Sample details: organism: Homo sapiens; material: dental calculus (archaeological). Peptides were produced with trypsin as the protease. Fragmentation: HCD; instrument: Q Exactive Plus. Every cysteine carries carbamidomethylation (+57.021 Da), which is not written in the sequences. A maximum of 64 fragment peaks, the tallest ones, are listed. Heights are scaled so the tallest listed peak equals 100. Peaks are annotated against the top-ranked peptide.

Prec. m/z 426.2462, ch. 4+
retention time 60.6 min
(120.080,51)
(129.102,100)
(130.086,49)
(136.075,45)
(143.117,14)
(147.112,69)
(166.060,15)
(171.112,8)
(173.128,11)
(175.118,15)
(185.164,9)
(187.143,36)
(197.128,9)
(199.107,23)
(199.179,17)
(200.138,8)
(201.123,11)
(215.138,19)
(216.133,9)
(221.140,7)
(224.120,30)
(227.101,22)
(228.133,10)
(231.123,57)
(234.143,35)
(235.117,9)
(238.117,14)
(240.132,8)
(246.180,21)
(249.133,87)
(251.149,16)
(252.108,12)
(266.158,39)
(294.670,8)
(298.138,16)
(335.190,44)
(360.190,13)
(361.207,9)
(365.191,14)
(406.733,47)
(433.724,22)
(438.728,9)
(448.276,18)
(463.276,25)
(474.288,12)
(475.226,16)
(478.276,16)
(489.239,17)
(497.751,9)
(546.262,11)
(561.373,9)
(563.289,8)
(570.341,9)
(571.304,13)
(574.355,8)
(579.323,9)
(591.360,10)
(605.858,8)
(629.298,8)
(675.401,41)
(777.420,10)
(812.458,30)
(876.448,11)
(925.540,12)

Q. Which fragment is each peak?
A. {"y1-H2O": 129.10, "y1-NH3": 130.09, "y1": 147.11, "internal TI-CO": 187.14, "internal TI-H2O": 197.13, "internal PE-CO": 199.11, "internal NL-CO": 200.14, "internal TI": 215.14, "y2-H2O": 216.13, "internal PE": 227.10, "internal NL": 228.13, "y2": 234.14, "internal HP": 235.12, "b4-NH3++": 238.12, "b2-NH3": 249.13, "internal IH": 251.15, "internal HN": 252.11, "b2": 266.16, "internal PEA": 298.14, "y3": 335.19, "internal IHN": 365.19, "y7++": 406.73, "y4": 448.28, "y8++": 463.28, "b4-NH3": 475.23, "internal IIHN": 478.28, "b5-NH3": 546.26, "b5": 563.29, "y10++": 570.34, "b10++": 571.30, "y11++": 605.86, "y6": 675.40, "b7": 777.42, "y7": 812.46, "y8": 925.54}

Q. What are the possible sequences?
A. KHPEATIIHNLITSK [99%]

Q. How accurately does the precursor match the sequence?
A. The calculated m/z is 426.2466, so the error is -1.0 ppm.